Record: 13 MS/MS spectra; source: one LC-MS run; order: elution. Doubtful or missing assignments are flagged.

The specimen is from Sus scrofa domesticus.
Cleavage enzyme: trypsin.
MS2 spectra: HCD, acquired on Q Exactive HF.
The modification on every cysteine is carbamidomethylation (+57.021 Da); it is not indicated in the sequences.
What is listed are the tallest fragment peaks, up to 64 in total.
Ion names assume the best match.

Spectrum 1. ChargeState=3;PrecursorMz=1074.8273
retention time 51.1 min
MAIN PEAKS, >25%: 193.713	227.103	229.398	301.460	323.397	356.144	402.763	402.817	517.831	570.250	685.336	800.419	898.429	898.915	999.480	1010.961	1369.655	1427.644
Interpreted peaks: int(PE) = 227.103 | int(PGDGDK) = 570.250 | y13 2+ = 685.336 | y7 = 800.419 | y17 2+ = 898.429 | b10 = 999.480 | y13 = 1369.655 | b15 = 1427.644
Rank 1: VSQGSKDPAEGDGAQPEEAPGDGDKPEEIQGK - 60%; alternatively none of these - 40%
Precursor neutral mass: 3221.460 Da

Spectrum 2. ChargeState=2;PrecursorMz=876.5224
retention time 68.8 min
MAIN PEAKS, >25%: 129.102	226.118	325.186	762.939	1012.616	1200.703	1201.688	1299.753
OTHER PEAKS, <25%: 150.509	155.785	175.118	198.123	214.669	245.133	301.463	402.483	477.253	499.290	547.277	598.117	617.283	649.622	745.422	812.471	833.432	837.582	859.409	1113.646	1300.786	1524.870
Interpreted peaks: y1-H2O = 129.102 | int(PQ-CO) = 198.123 | int(PQ) = 226.118 | int(VPQ) = 325.186 | y14 2+ = 762.939 | y15 2+ = 812.471 | y9 = 1012.616 | y10 = 1113.646 | y11 = 1200.703 | y12 = 1299.753 | y14 = 1524.870
Rank 1: KVPQVSTPTLVEVARK - 90%
Modified residues: none
Error: -0.2 ppm
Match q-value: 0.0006
Precursor neutral mass: 1751.030 Da

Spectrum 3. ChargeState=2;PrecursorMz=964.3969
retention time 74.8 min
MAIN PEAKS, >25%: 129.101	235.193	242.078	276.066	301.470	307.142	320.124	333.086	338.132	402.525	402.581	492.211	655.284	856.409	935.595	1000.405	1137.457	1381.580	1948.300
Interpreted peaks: y1-H2O = 129.101 | b2 = 276.066 | y2 = 307.142 | b3 = 333.086 | y5 = 655.284 | y8 = 1000.405 | y9 = 1137.457 | y11 = 1381.580
Rank 1: DCGLTPFHESEYGQCK - 90%
Modified residues: only the fixed ones
Error: -4.4 ppm
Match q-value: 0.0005
Precursor neutral mass: 1926.779 Da

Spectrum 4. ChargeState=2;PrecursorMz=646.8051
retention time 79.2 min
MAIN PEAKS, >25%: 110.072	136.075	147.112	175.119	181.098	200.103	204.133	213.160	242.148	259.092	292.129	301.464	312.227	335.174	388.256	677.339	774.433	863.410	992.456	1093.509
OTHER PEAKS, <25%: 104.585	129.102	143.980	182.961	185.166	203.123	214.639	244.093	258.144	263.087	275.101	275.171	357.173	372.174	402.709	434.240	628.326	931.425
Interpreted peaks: y1 = 175.119 | b2 = 200.103 | y6 = 677.339 | y7 = 863.410 | y8 = 992.456 | y9 = 1093.509
Rank 1: AQTEWSTGAWR - 99%
Modified residues: none
Error: +0.8 ppm
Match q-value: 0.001
Source protein: Secretory carrier-associated membrane protein (SCAMP4, A0A8D1SHW5)
Precursor neutral mass: 1291.596 Da

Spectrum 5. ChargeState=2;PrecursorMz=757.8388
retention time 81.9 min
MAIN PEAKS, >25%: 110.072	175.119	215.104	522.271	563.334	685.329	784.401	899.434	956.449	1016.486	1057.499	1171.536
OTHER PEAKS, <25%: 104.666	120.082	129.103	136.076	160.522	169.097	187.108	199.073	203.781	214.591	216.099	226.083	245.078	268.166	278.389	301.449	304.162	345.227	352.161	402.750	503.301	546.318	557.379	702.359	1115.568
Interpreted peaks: immonium F = 120.082 | immonium Y = 136.076 | y1 = 175.119 | a2 = 187.108 | b2 = 215.104 | int(NT) = 216.099 | int(DE) = 245.078 | y2 = 304.162 | y4 = 522.271 | y5 = 685.329 | y6 = 784.401 | y7 = 899.434 | y8 = 956.449 | y9 = 1057.499 | y10 = 1171.536
Rank 1: VDENTGDVYAFER - 99%
Modified residues: none
Error: -3.6 ppm
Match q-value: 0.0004
Precursor neutral mass: 1513.663 Da

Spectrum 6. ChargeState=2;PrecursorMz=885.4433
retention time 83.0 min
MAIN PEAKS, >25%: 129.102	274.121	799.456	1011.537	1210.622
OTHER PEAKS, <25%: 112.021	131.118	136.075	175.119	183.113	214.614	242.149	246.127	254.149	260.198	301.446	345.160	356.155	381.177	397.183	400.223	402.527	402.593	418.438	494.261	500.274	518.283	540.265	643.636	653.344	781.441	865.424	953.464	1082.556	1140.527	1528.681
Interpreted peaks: y1-H2O = 129.102 | a2 = 246.127 | y2 = 260.198 | b2 = 274.121 | b3 = 345.160 | int(APDP) = 381.177 | int(PDPAI) = 494.261 | y4-H2O = 500.274 | y4 = 518.283 | int(PAIEE) = 540.265 | y7-H2O = 781.441 | y7 = 799.456 | y9 = 1011.537 | y10 = 1082.556 | y12 = 1210.622
Rank 1: LCASGAGAAPDPAIEEIK - 90%
Modified residues: only the fixed ones
Error: +3.1 ppm
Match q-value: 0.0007
Source protein: Cytosolic Fe-S cluster assembly factor NUBP1 (NUBP1, A0A8D1KP24)
Precursor neutral mass: 1768.872 Da

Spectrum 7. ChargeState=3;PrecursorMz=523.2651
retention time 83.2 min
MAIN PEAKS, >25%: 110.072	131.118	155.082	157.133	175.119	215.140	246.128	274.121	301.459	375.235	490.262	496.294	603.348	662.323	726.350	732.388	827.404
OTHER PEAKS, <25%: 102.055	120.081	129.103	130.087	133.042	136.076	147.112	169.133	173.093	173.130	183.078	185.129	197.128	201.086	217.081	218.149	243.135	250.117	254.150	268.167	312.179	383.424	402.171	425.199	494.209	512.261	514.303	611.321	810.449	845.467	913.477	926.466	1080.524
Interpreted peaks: immonium H = 110.072 | immonium C(cam) = 133.042 | y1 = 175.119 | a2 = 246.128 | int(GPV) = 254.150 | b2 = 274.121 | y2 = 312.179 | y4 = 496.294 | y9 2+ = 512.261 | y5 = 611.321 | y6 = 726.350 | y7 = 827.404 | y8 = 926.466 | y10 = 1080.524
Rank 1: LCLTGPVTDDALHR - 99%
Modified residues: only the fixed ones
Error: -5.7 ppm
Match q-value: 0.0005
Precursor neutral mass: 1566.773 Da

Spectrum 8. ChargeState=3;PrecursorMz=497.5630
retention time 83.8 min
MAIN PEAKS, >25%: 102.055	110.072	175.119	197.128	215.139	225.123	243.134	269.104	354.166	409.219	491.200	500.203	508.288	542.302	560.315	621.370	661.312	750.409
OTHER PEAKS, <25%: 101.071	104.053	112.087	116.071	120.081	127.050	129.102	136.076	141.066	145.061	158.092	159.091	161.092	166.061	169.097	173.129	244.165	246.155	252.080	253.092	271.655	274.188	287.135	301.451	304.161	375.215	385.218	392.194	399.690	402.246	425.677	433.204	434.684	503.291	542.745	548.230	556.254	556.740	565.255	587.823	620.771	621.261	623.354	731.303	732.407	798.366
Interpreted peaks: immonium E = 102.055 | immonium H = 110.072 | immonium R-NH3 = 112.087 | immonium F = 120.081 | y1-NH3 = 158.092 | a2 = 161.092 | y1 = 175.119 | y2-NH3 = 287.135 | y2 = 304.161 | y6 2+ = 399.690 | y3 = 433.204 | y4 = 548.230 | y5 = 661.312 | y6 = 798.366
Rank 1: TSLEDFHLDEER - 98%
Modified residues: none
Error: -0.9 ppm
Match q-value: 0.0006
Precursor neutral mass: 1489.667 Da
Another precursor seems to contribute: ELELVYAR, 2+, precursor 496.77. Ions: b2 = 243.134 | y2 = 246.155 | y3 = 409.219 | y4 = 508.288 | y5 = 621.370 | y6 = 750.409

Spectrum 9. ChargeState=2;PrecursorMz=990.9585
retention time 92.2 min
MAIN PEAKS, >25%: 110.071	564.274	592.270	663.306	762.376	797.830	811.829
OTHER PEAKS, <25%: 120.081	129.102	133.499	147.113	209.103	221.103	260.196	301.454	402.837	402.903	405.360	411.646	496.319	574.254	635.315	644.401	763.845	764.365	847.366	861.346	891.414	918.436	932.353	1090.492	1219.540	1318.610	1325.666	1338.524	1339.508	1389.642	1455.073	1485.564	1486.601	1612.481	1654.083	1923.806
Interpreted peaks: immonium H = 110.071 | immonium F = 120.081 | y1-H2O = 129.102 | y1 = 147.113 | int(HA) = 209.103 | y2 = 260.196 | y4 = 496.319 | a5 = 564.274 | b5-H2O = 574.254 | b5 = 592.270 | a6 = 635.315 | b6 = 663.306 | b7 = 762.376 | y13 2+ = 763.845 | b14 2+ = 811.829 | b8 = 891.414 | y7 = 918.436 | y9 = 1090.492 | y10 = 1219.540 | y11 = 1318.610 | b12 = 1338.524 | y12 = 1389.642
Rank 1: (pyro)-QLTEHAVEGDCDFHVLK - 99%
Modified residues: cyclisation to pyroglutamate on the N-terminus
Error: -1.2 ppm
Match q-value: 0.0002
Precursor neutral mass: 1979.902 Da

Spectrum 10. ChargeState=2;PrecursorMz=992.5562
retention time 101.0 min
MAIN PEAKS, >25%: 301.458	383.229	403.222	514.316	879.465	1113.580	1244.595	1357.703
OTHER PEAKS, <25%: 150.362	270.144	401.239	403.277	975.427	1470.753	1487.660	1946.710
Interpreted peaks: b3-H2O = 270.144 | b4-H2O = 383.229 | b4 = 401.239 | y7 = 879.465 | y9 = 1113.580 | y11 = 1357.703
Rank 1: LSSLIIIMPHHVEPLER - 90%
Modified residues: none
Error: +0.1 ppm
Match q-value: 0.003
Precursor neutral mass: 1983.098 Da

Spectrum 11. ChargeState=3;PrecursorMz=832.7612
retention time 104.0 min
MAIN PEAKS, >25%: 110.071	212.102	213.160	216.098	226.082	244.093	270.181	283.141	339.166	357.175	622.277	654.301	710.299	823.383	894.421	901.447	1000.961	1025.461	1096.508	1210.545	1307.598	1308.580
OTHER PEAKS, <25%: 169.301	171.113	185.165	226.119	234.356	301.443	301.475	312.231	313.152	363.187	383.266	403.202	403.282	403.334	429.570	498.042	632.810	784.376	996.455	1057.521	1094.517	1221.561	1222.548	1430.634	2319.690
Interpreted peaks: immonium H = 110.071 | b2 = 171.113 | b3 = 270.181 | b4 = 383.266 | y12 2+ = 784.376 | y7 = 901.447 | y16 2+ = 1000.961 | b18 2+ = 1057.521
Rank 1: GLVLIAFSQHLQQCPYEEHVK - 90%
Modified residues: only the fixed ones
Error: -0.5 ppm
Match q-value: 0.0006
Precursor neutral mass: 2495.262 Da

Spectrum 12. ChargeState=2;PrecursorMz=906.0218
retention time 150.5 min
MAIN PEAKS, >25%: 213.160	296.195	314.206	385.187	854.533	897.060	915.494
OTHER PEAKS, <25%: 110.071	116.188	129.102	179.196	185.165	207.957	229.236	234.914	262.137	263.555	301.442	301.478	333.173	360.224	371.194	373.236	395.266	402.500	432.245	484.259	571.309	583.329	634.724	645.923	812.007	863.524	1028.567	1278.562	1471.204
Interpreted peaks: y1-H2O = 129.102 | a2 = 185.165 | b2 = 213.160 | y2 = 262.137 | b3-H2O = 296.195 | b3 = 314.206 | y3 = 333.173 | int(LEQ) = 371.194 | int(PGMV) = 385.187 | b4-H2O = 395.266 | y4 = 432.245 | int(PGMVV) = 484.259 | y9 = 915.494 | y10 = 1028.567
Rank 1: VLTVLEQIPGMVVVADK - 90%
Modified residues: none
Error: +0.9 ppm
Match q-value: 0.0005
Precursor neutral mass: 1810.029 Da

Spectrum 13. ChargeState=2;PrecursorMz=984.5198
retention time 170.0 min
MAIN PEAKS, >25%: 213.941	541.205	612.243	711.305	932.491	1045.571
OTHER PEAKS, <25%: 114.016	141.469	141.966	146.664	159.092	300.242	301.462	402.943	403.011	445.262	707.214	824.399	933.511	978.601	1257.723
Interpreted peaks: immonium W = 159.092 | b5 = 541.205 | b6 = 612.243 | b7 = 711.305 | b8 = 824.399 | y9 = 932.491 | y10 = 1045.571 | y12 = 1257.723
Rank 1: (pyro)-QAGDWAVLVLPPQPSPGPR - 90%
Modified residues: cyclisation to pyroglutamate on the N-terminus
Error: -0.7 ppm
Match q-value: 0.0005
Precursor neutral mass: 1967.025 Da